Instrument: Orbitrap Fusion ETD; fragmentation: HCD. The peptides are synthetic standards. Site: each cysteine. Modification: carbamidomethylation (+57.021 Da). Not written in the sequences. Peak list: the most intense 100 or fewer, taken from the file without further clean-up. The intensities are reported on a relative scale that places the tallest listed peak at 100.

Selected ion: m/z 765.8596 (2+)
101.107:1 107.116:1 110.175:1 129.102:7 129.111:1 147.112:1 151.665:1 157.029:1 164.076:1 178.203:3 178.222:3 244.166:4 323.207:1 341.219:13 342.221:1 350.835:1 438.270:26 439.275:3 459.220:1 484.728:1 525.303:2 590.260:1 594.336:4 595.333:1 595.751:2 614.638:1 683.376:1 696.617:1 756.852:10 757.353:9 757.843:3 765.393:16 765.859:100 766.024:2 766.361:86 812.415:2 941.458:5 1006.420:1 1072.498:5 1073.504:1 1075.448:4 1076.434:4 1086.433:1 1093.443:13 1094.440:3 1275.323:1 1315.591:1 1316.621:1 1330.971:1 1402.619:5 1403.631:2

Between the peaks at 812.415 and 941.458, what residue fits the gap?
Measured gap 129.043 versus residue mass 129.043: a match to glutamate (E).

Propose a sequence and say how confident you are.
KSNEMEESASPPPK
Est. probability: 99%

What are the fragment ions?
- 147.112: y1
- 244.166: y2
- 341.219: y3
- 438.270: y4
- 525.303: y5
- 683.376: y7
- 812.415: y8
- 941.458: y9
- 1072.498: y10
- 1315.591: y12
- 1402.619: y13
- 459.220: b4
- 590.260: b5
- 1006.420: b9
- 1093.443: b10
- 595.751: b11 2+
- 129.102: y1-H2O
- 323.207: y3-H2O
- 1075.448: b10-H2O
- 101.107: a1
- 756.852: parent-H2O 2+
- 765.859: parent 2+
- 342.221: y3 isotope
- 439.275: y4 isotope
- 757.353: parent-H2O 2+ isotope
- 757.843: parent-H2O 2+ 2nd isotope
- 766.361: parent 2+ isotope
- 1073.504: y10 isotope
- 1076.434: b10-H2O isotope
- 1094.440: b10 isotope
- 1403.631: y13 isotope

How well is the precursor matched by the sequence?
Referenced to the computed m/z of 765.8589, the error is +1.0 ppm.